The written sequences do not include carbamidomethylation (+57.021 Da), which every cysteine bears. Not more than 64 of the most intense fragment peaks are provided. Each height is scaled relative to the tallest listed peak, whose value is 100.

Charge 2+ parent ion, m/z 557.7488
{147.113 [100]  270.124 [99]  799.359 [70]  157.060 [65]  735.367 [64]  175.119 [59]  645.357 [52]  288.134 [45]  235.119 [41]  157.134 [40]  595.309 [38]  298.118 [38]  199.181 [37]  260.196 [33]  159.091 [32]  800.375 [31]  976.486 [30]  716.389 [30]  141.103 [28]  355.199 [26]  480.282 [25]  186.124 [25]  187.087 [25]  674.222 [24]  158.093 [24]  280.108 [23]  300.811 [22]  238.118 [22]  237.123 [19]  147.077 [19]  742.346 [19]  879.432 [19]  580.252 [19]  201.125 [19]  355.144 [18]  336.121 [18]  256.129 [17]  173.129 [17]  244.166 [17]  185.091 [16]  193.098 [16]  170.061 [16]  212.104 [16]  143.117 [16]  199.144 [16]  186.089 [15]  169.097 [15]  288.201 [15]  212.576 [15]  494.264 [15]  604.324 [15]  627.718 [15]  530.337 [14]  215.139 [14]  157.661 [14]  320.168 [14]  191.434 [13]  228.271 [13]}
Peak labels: 147.11: y1; 260.20: y2; 480.28: y4; 595.31: y5; 742.35: y6; 799.36: y7; 735.37: y7-64; 298.12: b2-18; 355.14: b3-18; 674.22: b6-18; 288.13: a2; 336.12: internal DGY; 159.09: W immonium
ID: EWGM(ox)DGYIK
Confidence: confident, 99%
Mods: oxidation on M4
Error: +2.6 ppm
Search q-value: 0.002
Protein: Procathepsin L (Ctsl, P07154)
Protein's organism: Rattus norvegicus
Precursor neutral mass: 1113.483 Da
Stretches of unproven order: E1-W2, G6-Y7

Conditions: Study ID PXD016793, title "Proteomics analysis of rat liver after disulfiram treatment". Taxonomy: Rattus norvegicus. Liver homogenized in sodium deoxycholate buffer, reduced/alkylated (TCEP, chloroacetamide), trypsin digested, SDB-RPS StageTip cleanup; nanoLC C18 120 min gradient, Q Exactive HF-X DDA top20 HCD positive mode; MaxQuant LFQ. Conditions of this sample: strain: Sprague-Dawley; material: liver; treatment: disulfiram; dose: 100 mg/kg body weight; medium: standard diet; time: 12 weeks. Digestion enzyme: trypsin. Fragmentation mode: HCD.